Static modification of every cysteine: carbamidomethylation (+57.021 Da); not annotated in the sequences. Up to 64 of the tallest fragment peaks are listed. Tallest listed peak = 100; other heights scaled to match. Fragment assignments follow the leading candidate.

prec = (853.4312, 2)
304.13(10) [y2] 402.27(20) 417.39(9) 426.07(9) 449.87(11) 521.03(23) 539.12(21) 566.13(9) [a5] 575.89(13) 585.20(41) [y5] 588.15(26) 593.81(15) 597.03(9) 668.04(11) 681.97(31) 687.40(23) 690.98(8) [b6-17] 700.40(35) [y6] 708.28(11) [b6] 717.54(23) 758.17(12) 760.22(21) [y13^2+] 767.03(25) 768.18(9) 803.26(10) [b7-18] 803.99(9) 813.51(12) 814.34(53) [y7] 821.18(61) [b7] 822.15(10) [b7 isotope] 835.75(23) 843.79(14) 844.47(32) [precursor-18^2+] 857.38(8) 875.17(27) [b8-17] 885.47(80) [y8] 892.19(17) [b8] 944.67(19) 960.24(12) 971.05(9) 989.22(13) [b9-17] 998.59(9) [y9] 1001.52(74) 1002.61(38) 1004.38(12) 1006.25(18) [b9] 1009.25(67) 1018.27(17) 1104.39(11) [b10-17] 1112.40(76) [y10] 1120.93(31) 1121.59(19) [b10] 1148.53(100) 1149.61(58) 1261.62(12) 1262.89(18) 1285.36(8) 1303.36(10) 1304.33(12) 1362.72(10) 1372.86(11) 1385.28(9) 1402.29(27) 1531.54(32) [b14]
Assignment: SVM[Oxidation]FINLANDPAIER
Assignment confidence: 0.99
Could also be: none close
Modified residues: oxidation on M3
Chemical formula: C74H120N20O24S
Monoisotopic mass: 1704.8505 Da
Share of listed intensity explained: 40%
Neutral mass: 1704.848 Da
Residues whose order the peaks leave open: S1-V2, M3-I5, P11-I13

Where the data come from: The sample is from Trichococcus patagoniensis. Experimental condition: strain: DSM 18806T; material: cells; treatment: growth at 30 °C; extract: French press lysate, in-gel tryptic digest; fraction: gel slice b. Enzymatic digestion was performed using trypsin. Precursors were fragmented using CID; instrument: LTQ Orbitrap. Expect fragment mass errors of up to 0.5 m/z.